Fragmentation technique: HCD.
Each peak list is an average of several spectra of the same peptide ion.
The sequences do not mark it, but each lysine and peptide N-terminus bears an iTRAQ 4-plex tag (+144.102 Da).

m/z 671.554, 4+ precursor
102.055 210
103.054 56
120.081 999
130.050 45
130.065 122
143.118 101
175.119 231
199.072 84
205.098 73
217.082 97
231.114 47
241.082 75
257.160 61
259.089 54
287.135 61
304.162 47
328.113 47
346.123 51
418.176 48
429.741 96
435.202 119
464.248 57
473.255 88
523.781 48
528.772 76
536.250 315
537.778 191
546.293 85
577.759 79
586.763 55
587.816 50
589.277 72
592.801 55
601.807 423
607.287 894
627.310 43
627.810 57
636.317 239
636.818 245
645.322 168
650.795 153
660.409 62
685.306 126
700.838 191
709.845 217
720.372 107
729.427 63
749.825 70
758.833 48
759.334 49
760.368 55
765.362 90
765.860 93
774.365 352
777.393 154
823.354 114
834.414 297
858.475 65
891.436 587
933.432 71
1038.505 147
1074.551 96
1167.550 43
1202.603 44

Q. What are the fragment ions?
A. 102.055 immonium E, 120.081 immonium F, 175.119 y1, 199.072 internal-ES-H2O, 205.098 internal-FG, 217.082 internal-ES, 241.082 internal-EE-H2O, 259.089 internal-EE, 287.135 y2-NH3, 304.162 y2, 328.113 internal-ESE-H2O, 346.123 internal-ESE, 418.176 y3-NH3, 429.741 b5-H3PO4^2+, 435.202 y3, 473.255 b6-H3PO4^2+, 536.250 y4, 537.778 b7-H3PO4^2+, 577.759 b7-H2O^2+, 586.763 b7^2+, 589.277 y5-H2O, 601.807 b8-H3PO4^2+, 607.287 y5, 645.322 b9-H3PO4^2+, 650.795 b8^2+, 660.409 b3, 685.306 b9-H2O^2+, 709.845 b10-H3PO4^2+, 720.372 y6, 729.427 b4-H3PO4, 749.825 b10-H2O^2+, 758.833 b10^2+, 759.334 b10^2+ M+1, 760.368 y7-NH3, 774.365 b11-H3PO4^2+, 777.393 y7, 823.354 b11^2+, 834.414 y8, 858.475 b5-H3PO4, 891.436 y9, 933.432 b15-H3PO4^2+, 1038.505 y10, 1074.551 b7-H3PO4, 1167.550 y11, 1202.603 b8-H3PO4

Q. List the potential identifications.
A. KGWS[+79.9663]ESEQSEEFGGGIATMER (confidence 0.90); or KGWSES[+79.9663]EQSEEFGGGIATMER (confidence 0.05)

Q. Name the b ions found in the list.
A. b3, b7, b8, b10 and b11.

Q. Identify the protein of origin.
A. LIM domain and actin-binding protein 1 (Lima1, Q9ERG0), residues 612 to 632.

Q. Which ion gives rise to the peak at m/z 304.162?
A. Peak m/z 304.162 -> y2: the last 2 residues (ER), charge 1+.